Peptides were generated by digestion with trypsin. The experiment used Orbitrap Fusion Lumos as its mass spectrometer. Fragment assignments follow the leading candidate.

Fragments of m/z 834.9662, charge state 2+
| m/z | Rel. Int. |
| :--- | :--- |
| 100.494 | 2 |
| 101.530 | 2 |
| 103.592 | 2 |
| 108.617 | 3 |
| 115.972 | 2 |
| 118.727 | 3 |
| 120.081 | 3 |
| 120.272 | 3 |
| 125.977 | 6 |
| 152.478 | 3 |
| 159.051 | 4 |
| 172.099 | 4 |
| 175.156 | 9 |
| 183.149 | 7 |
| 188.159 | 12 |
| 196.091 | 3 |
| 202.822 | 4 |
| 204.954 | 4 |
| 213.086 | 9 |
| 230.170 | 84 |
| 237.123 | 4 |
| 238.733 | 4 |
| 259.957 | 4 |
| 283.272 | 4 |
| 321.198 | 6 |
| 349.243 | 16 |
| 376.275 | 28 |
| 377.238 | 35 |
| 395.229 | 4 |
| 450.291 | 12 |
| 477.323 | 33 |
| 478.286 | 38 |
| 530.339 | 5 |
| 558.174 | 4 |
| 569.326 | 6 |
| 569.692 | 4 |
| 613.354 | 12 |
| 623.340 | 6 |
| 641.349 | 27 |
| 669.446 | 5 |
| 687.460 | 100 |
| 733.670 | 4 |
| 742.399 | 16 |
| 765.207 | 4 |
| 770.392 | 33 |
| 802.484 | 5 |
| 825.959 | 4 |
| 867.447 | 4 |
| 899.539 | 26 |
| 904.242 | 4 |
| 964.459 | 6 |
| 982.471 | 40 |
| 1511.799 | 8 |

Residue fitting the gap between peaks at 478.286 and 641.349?
It works out to 163.063, which fits tyrosine (Y) (residue mass 163.063).

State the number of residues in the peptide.
Length: 10 residues.

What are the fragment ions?
y1 +K[+229.1629] = 376.275, y2 +T = 477.323, y4 +PI = 687.460, y5 +D = 802.484, y6 +P = 899.539, b1 +[+229.1629]-F = 377.238, b2 +T = 478.286, b3 +Y = 641.349, b4 +E = 770.392, b5 +P = 867.447, b6 +D = 982.471, y4-H2O = 669.446, b3-H2O = 623.340, b6-H2O = 964.459, a1 = 349.243, a2 = 450.291, a3 = 613.354, a4 = 742.399, p-H2O^2+ = 825.959, internal PD = 213.086, imm. F = 120.081, intact tag = 230.170

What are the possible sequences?
[+229.1629]-FTYEPDPITK[+229.1629]
Probability: 0.99

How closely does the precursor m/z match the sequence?
The calculated m/z comes out at 834.9661, for an error of +0.1 ppm.

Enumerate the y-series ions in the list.
y1, y2, y4, y5 and y6.

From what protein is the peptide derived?
Signal transducer and activator of transcription 1 (Stat1, P42225), residues 287 to 296.

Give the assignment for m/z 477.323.
At m/z 477.323: y2, corresponding to the last 2 residues (TK), charge 1+.